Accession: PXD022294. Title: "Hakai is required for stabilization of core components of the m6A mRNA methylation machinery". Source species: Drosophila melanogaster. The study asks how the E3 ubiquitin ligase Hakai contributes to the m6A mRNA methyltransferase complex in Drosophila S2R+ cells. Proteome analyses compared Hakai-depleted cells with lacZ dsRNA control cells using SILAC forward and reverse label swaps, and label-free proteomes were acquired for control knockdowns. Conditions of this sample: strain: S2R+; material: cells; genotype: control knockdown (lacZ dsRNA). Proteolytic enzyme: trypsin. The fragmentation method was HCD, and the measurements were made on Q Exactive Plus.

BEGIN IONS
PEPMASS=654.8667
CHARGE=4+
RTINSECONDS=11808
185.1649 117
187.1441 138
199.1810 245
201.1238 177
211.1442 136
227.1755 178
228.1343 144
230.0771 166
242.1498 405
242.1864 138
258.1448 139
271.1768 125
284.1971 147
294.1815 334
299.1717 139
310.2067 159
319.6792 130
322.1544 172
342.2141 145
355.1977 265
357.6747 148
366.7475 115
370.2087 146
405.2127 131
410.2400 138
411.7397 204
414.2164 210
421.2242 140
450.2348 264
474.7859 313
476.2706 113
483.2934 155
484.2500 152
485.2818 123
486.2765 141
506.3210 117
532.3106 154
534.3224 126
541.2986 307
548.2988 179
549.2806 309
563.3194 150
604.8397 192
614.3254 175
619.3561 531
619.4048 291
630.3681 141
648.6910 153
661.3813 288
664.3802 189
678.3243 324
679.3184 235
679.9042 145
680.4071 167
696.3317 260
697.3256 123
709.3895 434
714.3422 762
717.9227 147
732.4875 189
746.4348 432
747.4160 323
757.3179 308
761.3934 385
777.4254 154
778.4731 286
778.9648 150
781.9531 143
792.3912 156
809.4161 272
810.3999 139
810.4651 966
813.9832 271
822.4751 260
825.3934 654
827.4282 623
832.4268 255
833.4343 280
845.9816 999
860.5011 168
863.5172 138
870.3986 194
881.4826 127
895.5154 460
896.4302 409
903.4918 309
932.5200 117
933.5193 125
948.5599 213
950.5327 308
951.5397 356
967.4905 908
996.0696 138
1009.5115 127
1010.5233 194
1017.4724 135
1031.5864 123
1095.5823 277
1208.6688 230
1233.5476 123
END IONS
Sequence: EGKVDNALVAGAGLILKPTM[Oxidation]SLQFK
Chance of being right: 0.99
Modifications: oxidation on M20; Error: +0.8 ppm; Observed mass: 2615.438 Da
Matched peaks: VAG internal at 228.1343, AGL internal at 242.1498, ALV internal at 284.1971, y2 at 294.1815, NAL internal at 299.1717, b6²⁺ at 322.1544, b7²⁺ at 357.6747, y3-NH3 at 405.2127, b8²⁺ at 414.2164, y8²⁺ at 484.2500, y9²⁺ at 548.2988, y10²⁺ at 604.8397, y11²⁺ at 661.3813, b7-H2O at 696.3317, b7 at 714.3422, y12²⁺ at 717.9227, y13²⁺ at 746.4348, y14²⁺ at 781.9531, b8-H2O at 809.4161, b8-NH3 at 810.3999, y15²⁺ at 810.4651, y16-CH4SO²⁺ at 813.9832, b8 at 827.4282, y16²⁺ at 845.9816, y17-CH4SO²⁺ at 863.5172, y17²⁺ at 895.5154, y8-CH4SO at 903.4918, y8 at 967.4905, y9-CH4SO at 1031.5864, y9 at 1095.5823, y10 at 1208.6688